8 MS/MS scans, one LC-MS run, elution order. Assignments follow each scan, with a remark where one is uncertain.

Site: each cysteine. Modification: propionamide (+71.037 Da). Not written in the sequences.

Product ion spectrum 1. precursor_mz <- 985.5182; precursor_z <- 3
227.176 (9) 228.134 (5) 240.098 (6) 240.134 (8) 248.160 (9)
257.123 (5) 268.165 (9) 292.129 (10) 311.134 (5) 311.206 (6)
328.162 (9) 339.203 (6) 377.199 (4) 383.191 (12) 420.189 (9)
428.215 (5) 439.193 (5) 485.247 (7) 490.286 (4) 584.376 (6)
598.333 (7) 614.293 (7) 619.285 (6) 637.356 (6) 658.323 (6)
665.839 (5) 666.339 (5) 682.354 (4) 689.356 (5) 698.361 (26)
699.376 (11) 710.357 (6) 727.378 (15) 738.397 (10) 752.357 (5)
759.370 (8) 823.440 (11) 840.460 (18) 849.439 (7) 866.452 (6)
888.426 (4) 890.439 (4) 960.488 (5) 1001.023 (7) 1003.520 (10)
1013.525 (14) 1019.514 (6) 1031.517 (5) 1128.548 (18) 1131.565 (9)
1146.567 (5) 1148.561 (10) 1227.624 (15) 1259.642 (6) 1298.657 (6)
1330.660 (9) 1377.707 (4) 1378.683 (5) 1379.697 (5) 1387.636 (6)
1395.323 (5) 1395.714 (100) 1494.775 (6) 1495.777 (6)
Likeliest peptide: ILWNAEIYQQAQVPAVDFQTFLETK via the M+2 peak
Match confidence: 98%
Chemical formula: C138H206N32O40 | Share of listed intensity explained: 75% | Bond coverage: 20 of 24 | Organism: Bos taurus | Residues whose order the peaks leave open: W3-A5, T24-K25
Peak assignments:
227.176 (9)[b2] 228.134 (5)[internal QV] 240.098 (6)[none] 240.134 (8)[none] 248.160 (9)[y2]
257.123 (5)[internal QQ] 268.165 (9)[internal VPA] 292.129 (10)[internal YQ] 311.134 (5)[none] 311.206 (6)[none]
328.162 (9)[internal QQA] 339.203 (6)[none] 377.199 (4)[y3] 383.191 (12)[internal PAVD] 420.189 (9)[internal YQQ]
428.215 (5)[internal NAEI] 439.193 (5)[none] 485.247 (7)[internal LWNA] 490.286 (4)[y4] 584.376 (6)[none]
598.333 (7)[b5] 614.293 (7)[none] 619.285 (6)[none] 637.356 (6)[y5] 658.323 (6)[none]
665.839 (5)[none] 666.339 (5)[none] 682.354 (4)[none] 689.356 (5)[y12-H2O++] 698.361 (26)[y12++]
699.376 (11)[a6] 710.357 (6)[b6-NH3] 727.378 (15)[b6] 738.397 (10)[y6] 752.357 (5)[none]
759.370 (8)[none] 823.440 (11)[b7-NH3] 840.460 (18)[b7] 849.439 (7)[y7-NH3] 866.452 (6)[y7]
888.426 (4)[none] 890.439 (4)[none] 960.488 (5)[none] 1001.023 (7)[none] 1003.520 (10)[b8]
1013.525 (14)[y8] 1019.514 (6)[none] 1031.517 (5)[none] 1128.548 (18)[y9] 1131.565 (9)[b9]
1146.567 (5)[none] 1148.561 (10)[none] 1227.624 (15)[y10] 1259.642 (6)[b10] 1298.657 (6)[y11]
1330.660 (9)[b11] 1377.707 (4)[y12-H2O] 1378.683 (5)[y12-NH3] 1379.697 (5)[y12-NH3 M+1] 1387.636 (6)[none]
1395.323 (5)[none] 1395.714 (100)[y12] 1494.775 (6)[y13] 1495.777 (6)[y13 M+1]

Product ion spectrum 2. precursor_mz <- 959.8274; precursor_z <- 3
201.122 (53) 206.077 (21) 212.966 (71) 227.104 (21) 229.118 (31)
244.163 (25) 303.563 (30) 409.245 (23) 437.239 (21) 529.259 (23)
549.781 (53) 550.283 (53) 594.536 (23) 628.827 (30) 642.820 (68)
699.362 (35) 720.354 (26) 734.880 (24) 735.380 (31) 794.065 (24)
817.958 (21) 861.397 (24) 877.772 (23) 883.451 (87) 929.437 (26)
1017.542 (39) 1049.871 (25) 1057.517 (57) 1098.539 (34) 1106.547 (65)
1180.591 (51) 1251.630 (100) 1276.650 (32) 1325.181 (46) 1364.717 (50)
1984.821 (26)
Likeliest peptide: VEPPELPADLQHWIAYNEASSQLLR via the M+1 peak
Match confidence: 90%
Chemical formula: C130H198N34O40 | Share of listed intensity explained: 36% | Bond coverage: 6 of 24 | Organism: Bos taurus | Residues whose order the peaks leave open: V1-E2, P3-L6, P7-W13, N17-R25
Peak assignments:
201.122 (53)[a2] 206.077 (21)[none] 212.966 (71)[none] 227.104 (21)[none] 229.118 (31)[b2]
244.163 (25)[none] 303.563 (30)[none] 409.245 (23)[none] 437.239 (21)[internal PPEL] 529.259 (23)[none]
549.781 (53)[none] 550.283 (53)[none] 594.536 (23)[none] 628.827 (30)[none] 642.820 (68)[none]
699.362 (35)[none] 720.354 (26)[none] 734.880 (24)[none] 735.380 (31)[none] 794.065 (24)[none]
817.958 (21)[none] 861.397 (24)[none] 877.772 (23)[none] 883.451 (87)[y23+++] 929.437 (26)[none]
1017.542 (39)[y9] 1049.871 (25)[none] 1057.517 (57)[none] 1098.539 (34)[none] 1106.547 (65)[y19++]
1180.591 (51)[y10] 1251.630 (100)[y11] 1276.650 (32)[none] 1325.181 (46)[none] 1364.717 (50)[y12]
1984.821 (26)[none]

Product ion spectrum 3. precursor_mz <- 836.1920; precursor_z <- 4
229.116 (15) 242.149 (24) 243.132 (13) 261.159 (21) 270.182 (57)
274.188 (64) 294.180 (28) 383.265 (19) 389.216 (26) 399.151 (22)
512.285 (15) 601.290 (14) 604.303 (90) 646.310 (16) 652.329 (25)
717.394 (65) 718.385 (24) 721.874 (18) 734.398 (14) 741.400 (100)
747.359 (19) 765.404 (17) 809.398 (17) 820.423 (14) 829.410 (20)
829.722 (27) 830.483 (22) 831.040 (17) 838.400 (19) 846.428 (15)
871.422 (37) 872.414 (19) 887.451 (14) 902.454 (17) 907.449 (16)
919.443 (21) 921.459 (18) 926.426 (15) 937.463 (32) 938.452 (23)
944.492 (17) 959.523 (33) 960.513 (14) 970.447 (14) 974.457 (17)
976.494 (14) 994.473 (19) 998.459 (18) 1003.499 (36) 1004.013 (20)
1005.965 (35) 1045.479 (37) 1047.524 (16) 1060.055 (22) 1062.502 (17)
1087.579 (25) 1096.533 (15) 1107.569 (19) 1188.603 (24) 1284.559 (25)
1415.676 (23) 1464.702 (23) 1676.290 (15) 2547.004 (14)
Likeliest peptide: DGPEPTQLVGLGADNPLLAPPVTGAELLSQDVR via the M+2 peak
Match confidence: 90%
Chemical formula: C146H239N39O50 | Share of listed intensity explained: 46% | Bond coverage: 15 of 32 | Organism: Bos taurus | Residues whose order the peaks leave open: D1-E4, P5-L8, G12-N15, P16-A19, P20-V22, G24-A25, S29-Q30, V32-R33
Peak assignments:
229.116 (15)[none] 242.149 (24)[internal LGA] 243.132 (13)[none] 261.159 (21)[none] 270.182 (57)[internal LVG]
274.188 (64)[y2] 294.180 (28)[internal PPV] 383.265 (19)[internal LVGL] 389.216 (26)[y3] 399.151 (22)[b4]
512.285 (15)[none] 601.290 (14)[none] 604.303 (90)[y5] 646.310 (16)[none] 652.329 (25)[none]
717.394 (65)[y6] 718.385 (24)[none] 721.874 (18)[none] 734.398 (14)[none] 741.400 (100)[y14++]
747.359 (19)[none] 765.404 (17)[none] 809.398 (17)[none] 820.423 (14)[none] 829.410 (20)[none]
829.722 (27)[none] 830.483 (22)[y7] 831.040 (17)[none] 838.400 (19)[b8] 846.428 (15)[none]
871.422 (37)[none] 872.414 (19)[none] 887.451 (14)[none] 902.454 (17)[none] 907.449 (16)[none]
919.443 (21)[b9-H2O] 921.459 (18)[none] 926.426 (15)[none] 937.463 (32)[b9] 938.452 (23)[none]
944.492 (17)[none] 959.523 (33)[y8] 960.513 (14)[none] 970.447 (14)[none] 974.457 (17)[none]
976.494 (14)[none] 994.473 (19)[b10] 998.459 (18)[none] 1003.499 (36)[none] 1004.013 (20)[none]
1005.965 (35)[none] 1045.479 (37)[none] 1047.524 (16)[none] 1060.055 (22)[none] 1062.502 (17)[none]
1087.579 (25)[y10] 1096.533 (15)[none] 1107.569 (19)[b11] 1188.603 (24)[y11] 1284.559 (25)[none]
1415.676 (23)[none] 1464.702 (23)[b15] 1676.290 (15)[none] 2547.004 (14)[none]

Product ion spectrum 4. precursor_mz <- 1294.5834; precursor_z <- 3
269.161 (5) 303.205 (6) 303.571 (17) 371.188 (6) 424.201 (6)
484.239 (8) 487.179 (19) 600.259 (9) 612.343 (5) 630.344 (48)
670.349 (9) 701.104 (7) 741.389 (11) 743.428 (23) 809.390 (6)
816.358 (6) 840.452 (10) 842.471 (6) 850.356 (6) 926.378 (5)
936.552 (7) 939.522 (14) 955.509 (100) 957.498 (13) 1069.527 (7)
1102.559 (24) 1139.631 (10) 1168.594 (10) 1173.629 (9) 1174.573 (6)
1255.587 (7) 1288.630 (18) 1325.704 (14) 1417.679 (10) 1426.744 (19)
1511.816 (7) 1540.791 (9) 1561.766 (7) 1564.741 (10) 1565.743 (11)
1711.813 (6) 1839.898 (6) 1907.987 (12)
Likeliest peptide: DNQELSEQGTSFSQTCLTQFFEDAFPDLPTEGVK via the M+2 peak
Match confidence: 35%
Also possible: DNQELSEQGTSFSQ[Deamidated]TCLTQFFEDAFPDLPTEGVK via the M+1 peak (confidence 30%); DNQELSEQGTSFSQTCLTQ[Deamidated]FFEDAFPDLPTEGVK via the M+1 peak (confidence 15%); DNQELSEQ[Deamidated]GTSFSQTCLTQFFEDAFPDLPTEGVK via the M+1 peak (confidence 10%)
The extra dalton could be deamidation or an isotope peak.
Organism: Bos taurus
Peak assignments (first sequence):
269.161 (5)[none] 303.205 (6)[y3] 303.571 (17)[none] 371.188 (6)[internal QEL] 424.201 (6)[none]
484.239 (8)[internal PTEGV] 487.179 (19)[b4] 600.259 (9)[b5] 612.343 (5)[y6-H2O] 630.344 (48)[y6]
670.349 (9)[none] 701.104 (7)[none] 741.389 (11)[none] 743.428 (23)[y7] 809.390 (6)[none]
816.358 (6)[none] 840.452 (10)[y8-H2O] 842.471 (6)[none] 850.356 (6)[none] 926.378 (5)[b8-H2O]
936.552 (7)[none] 939.522 (14)[none] 955.509 (100)[y9] 957.498 (13)[none] 1069.527 (7)[none]
1102.559 (24)[y10] 1139.631 (10)[none] 1168.594 (10)[none] 1173.629 (9)[y11] 1174.573 (6)[none]
1255.587 (7)[none] 1288.630 (18)[y12] 1325.704 (14)[none] 1417.679 (10)[y13] 1426.744 (19)[none]
1511.816 (7)[none] 1540.791 (9)[none] 1561.766 (7)[none] 1564.741 (10)[y14] 1565.743 (11)[y14 M+1]
1711.813 (6)[y15] 1839.898 (6)[y16] 1907.987 (12)[none]

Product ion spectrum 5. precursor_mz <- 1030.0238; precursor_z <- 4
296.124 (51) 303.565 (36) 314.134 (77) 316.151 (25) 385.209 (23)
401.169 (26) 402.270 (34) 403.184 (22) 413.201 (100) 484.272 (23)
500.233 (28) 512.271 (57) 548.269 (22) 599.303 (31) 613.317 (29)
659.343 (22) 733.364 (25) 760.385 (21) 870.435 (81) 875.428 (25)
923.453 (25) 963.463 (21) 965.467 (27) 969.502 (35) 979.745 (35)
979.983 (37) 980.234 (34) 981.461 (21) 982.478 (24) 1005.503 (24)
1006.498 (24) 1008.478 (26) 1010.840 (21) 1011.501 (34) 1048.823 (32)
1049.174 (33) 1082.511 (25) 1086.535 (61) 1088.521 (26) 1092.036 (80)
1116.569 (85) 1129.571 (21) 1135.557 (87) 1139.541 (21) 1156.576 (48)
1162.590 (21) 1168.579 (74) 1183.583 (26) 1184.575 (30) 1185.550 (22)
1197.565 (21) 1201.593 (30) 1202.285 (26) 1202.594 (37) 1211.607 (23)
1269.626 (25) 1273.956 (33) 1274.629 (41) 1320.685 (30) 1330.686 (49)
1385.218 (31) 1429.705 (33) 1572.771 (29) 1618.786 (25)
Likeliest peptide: ISPSEVVFLDNFETNLKPAHEMGMVTIFVHDTDAALK via the M+1 peak
Match confidence: 75%
Also possible: ISPSEVVFLDN[Deamidated]FETNLKPAHEMGMVTIFVHDTDAALK (confidence 15%)
The extra dalton could be deamidation or an isotope peak.
Organism: Bos taurus
Peak assignments (first sequence):
296.124 (51)[internal PSE-H2O] 303.565 (36)[none] 314.134 (77)[internal PSE] 316.151 (25)[internal SEV] 385.209 (23)[b4]
401.169 (26)[none] 402.270 (34)[y4] 403.184 (22)[none] 413.201 (100)[internal PSEV] 484.272 (23)[none]
500.233 (28)[none] 512.271 (57)[internal PSEVV] 548.269 (22)[none] 599.303 (31)[none] 613.317 (29)[b6]
659.343 (22)[internal PSEVVF] 733.364 (25)[y7] 760.385 (21)[none] 870.435 (81)[y8] 875.428 (25)[none]
923.453 (25)[y25+++] 963.463 (21)[none] 965.467 (27)[none] 969.502 (35)[y9] 979.745 (35)[none]
979.983 (37)[none] 980.234 (34)[none] 981.461 (21)[none] 982.478 (24)[none] 1005.503 (24)[none]
1006.498 (24)[none] 1008.478 (26)[none] 1010.840 (21)[none] 1011.501 (34)[none] 1048.823 (32)[y28+++]
1049.174 (33)[none] 1082.511 (25)[none] 1086.535 (61)[y29+++] 1088.521 (26)[none] 1092.036 (80)[y20++]
1116.569 (85)[y10] 1129.571 (21)[none] 1135.557 (87)[y30+++] 1139.541 (21)[none] 1156.576 (48)[none]
1162.590 (21)[none] 1168.579 (74)[y31+++] 1183.583 (26)[b11-H2O] 1184.575 (30)[b21++] 1185.550 (22)[none]
1197.565 (21)[none] 1201.593 (30)[b11] 1202.285 (26)[none] 1202.594 (37)[b11 M+1] 1211.607 (23)[none]
1269.626 (25)[y23++] 1273.956 (33)[none] 1274.629 (41)[none] 1320.685 (30)[none] 1330.686 (49)[y12]
1385.218 (31)[none] 1429.705 (33)[none] 1572.771 (29)[y28++] 1618.786 (25)[none]

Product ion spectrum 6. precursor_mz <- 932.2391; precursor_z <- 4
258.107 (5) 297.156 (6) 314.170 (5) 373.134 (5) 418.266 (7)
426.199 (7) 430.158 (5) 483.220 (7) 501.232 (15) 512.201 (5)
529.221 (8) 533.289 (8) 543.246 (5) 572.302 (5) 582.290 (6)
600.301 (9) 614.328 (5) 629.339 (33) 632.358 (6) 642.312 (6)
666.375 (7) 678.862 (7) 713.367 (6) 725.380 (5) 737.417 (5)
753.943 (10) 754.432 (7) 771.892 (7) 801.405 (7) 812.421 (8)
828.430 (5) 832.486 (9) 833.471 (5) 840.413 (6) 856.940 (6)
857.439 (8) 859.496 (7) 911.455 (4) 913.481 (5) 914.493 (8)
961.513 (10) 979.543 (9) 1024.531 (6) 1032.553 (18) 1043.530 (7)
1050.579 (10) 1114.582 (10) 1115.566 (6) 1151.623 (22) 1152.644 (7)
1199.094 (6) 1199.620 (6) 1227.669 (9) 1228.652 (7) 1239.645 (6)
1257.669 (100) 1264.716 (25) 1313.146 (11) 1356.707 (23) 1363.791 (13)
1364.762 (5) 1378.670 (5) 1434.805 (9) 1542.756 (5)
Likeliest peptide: KLGGDTTQLEALEWLGLLGDEQVPQAESLVDALSK via the M+2 peak
Match confidence: 95%
Chemical formula: C164H267N41O57 | Share of listed intensity explained: 56% | Bond coverage: 18 of 34 | Organism: Bos taurus | Residues whose order the peaks leave open: K1-T6, T7-Q8, L18-V23, P24-Q25, S28-L29, A32-K35
Peak assignments:
258.107 (5)[internal EQ] 297.156 (6)[internal PQA] 314.170 (5)[internal LEA] 373.134 (5)[internal DEQ] 418.266 (7)[y4]
426.199 (7)[internal PQAE] 430.158 (5)[internal GDEQ] 483.220 (7)[none] 501.232 (15)[none] 512.201 (5)[none]
529.221 (8)[none] 533.289 (8)[y5] 543.246 (5)[none] 572.302 (5)[b6] 582.290 (6)[none]
600.301 (9)[none] 614.328 (5)[b12++] 629.339 (33)[y12++] 632.358 (6)[y6] 642.312 (6)[none]
666.375 (7)[none] 678.862 (7)[b13++] 713.367 (6)[none] 725.380 (5)[none] 737.417 (5)[none]
753.943 (10)[none] 754.432 (7)[none] 771.892 (7)[b14++] 801.405 (7)[b8] 812.421 (8)[none]
828.430 (5)[b15++] 832.486 (9)[y8] 833.471 (5)[none] 840.413 (6)[none] 856.940 (6)[b16++]
857.439 (8)[b16++ M+1] 859.496 (7)[none] 911.455 (4)[none] 913.481 (5)[b17++] 914.493 (8)[b9]
961.513 (10)[y9] 979.543 (9)[none] 1024.531 (6)[none] 1032.553 (18)[y10] 1043.530 (7)[b10]
1050.579 (10)[none] 1114.582 (10)[b11] 1115.566 (6)[none] 1151.623 (22)[none] 1152.644 (7)[none]
1199.094 (6)[none] 1199.620 (6)[none] 1227.669 (9)[b12] 1228.652 (7)[none] 1239.645 (6)[y12-H2O]
1257.669 (100)[y12] 1264.716 (25)[none] 1313.146 (11)[none] 1356.707 (23)[b13] 1363.791 (13)[none]
1364.762 (5)[none] 1378.670 (5)[none] 1434.805 (9)[none] 1542.756 (5)[b14]

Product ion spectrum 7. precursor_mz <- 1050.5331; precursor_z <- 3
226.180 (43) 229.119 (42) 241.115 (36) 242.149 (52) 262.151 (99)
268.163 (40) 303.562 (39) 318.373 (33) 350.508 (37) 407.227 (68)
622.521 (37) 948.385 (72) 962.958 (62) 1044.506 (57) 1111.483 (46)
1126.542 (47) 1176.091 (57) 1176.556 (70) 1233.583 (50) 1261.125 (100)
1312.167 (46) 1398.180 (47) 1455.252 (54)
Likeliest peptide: QILCVGLVVLDIINVMDKYPEEDTDSR via the M+1 peak
Match confidence: 90%
Chemical formula: C137H226N34O46S2 | Share of listed intensity explained: 48% | Bond coverage: 7 of 26 | Organism: Bos taurus | Residues whose order the peaks leave open: Q1-I2, L3-V5, G6-L7, V9-D11, I12-Y19, P20-D25, S26-R27
Peak assignments:
226.180 (43)[none] 229.119 (42)[internal LD] 241.115 (36)[none] 242.149 (52)[b2] 262.151 (99)[y2]
268.163 (40)[none] 303.562 (39)[none] 318.373 (33)[none] 350.508 (37)[none] 407.227 (68)[none]
622.521 (37)[none] 948.385 (72)[y8] 962.958 (62)[y16++] 1044.506 (57)[parent-NH3+++] 1111.483 (46)[none]
1126.542 (47)[y19++] 1176.091 (57)[y20++] 1176.556 (70)[none] 1233.583 (50)[none] 1261.125 (100)[y22++]
1312.167 (46)[none] 1398.180 (47)[none] 1455.252 (54)[none]

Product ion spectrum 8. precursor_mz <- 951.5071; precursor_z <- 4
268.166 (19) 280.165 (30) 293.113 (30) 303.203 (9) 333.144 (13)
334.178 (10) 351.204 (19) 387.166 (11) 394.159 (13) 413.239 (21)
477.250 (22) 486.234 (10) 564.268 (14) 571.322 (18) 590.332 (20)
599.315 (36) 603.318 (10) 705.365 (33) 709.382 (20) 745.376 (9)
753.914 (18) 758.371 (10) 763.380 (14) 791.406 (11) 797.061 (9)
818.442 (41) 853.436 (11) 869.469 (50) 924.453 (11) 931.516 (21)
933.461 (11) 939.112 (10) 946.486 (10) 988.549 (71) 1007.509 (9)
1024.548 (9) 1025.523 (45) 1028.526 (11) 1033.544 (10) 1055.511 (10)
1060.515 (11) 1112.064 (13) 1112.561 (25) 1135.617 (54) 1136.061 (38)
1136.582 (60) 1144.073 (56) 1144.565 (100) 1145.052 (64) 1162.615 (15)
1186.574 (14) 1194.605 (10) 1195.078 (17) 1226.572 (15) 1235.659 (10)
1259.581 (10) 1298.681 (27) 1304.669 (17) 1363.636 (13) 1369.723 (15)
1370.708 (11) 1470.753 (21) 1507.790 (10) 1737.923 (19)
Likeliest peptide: VLAEWPDTLPLSLALGTVGMPGLTAYFGLLDICGVK via the M+1 peak
Match confidence: 90%
Chemical formula: C177H281N39O49S2 | Share of listed intensity explained: 42% | Bond coverage: 16 of 35 | Organism: Bos taurus | Residues whose order the peaks leave open: V1-E4, P6-L9, P10-L11, S12-M20, P21-L23, G34-K36
Peak assignments:
268.166 (19)[internal PGL] 280.165 (30)[none] 293.113 (30)[none] 303.203 (9)[y3] 333.144 (13)[none]
334.178 (10)[none] 351.204 (19)[none] 387.166 (11)[internal AEW] 394.159 (13)[none] 413.239 (21)[b4]
477.250 (22)[y4] 486.234 (10)[none] 564.268 (14)[none] 571.322 (18)[a5] 590.332 (20)[y5]
599.315 (36)[b5] 603.318 (10)[none] 705.365 (33)[y6] 709.382 (20)[none] 745.376 (9)[none]
753.914 (18)[none] 758.371 (10)[none] 763.380 (14)[none] 791.406 (11)[none] 797.061 (9)[none]
818.442 (41)[y7] 853.436 (11)[none] 869.469 (50)[y16++] 924.453 (11)[none] 931.516 (21)[y8]
933.461 (11)[none] 939.112 (10)[none] 946.486 (10)[none] 988.549 (71)[y9] 1007.509 (9)[b9-H2O]
1024.548 (9)[none] 1025.523 (45)[b9] 1028.526 (11)[none] 1033.544 (10)[none] 1055.511 (10)[none]
1060.515 (11)[none] 1112.064 (13)[none] 1112.561 (25)[none] 1135.617 (54)[y10] 1136.061 (38)[none]
1136.582 (60)[none] 1144.073 (56)[none] 1144.565 (100)[none] 1145.052 (64)[none] 1162.615 (15)[none]
1186.574 (14)[none] 1194.605 (10)[none] 1195.078 (17)[none] 1226.572 (15)[none] 1235.659 (10)[b11]
1259.581 (10)[none] 1298.681 (27)[y11] 1304.669 (17)[b12-H2O] 1363.636 (13)[none] 1369.723 (15)[y12]
1370.708 (11)[none] 1470.753 (21)[y13] 1507.790 (10)[none] 1737.923 (19)[y16]

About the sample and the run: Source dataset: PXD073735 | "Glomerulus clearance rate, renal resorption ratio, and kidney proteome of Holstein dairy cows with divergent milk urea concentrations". The sample originates from Bos taurus. Conditions of this sample: strain: German Holstein; material: kidney cortex and medulla; medium: total mixed ration, 15% crude protein. The proteins underwent trypsin digestion. Instrument | Q Exactive HF.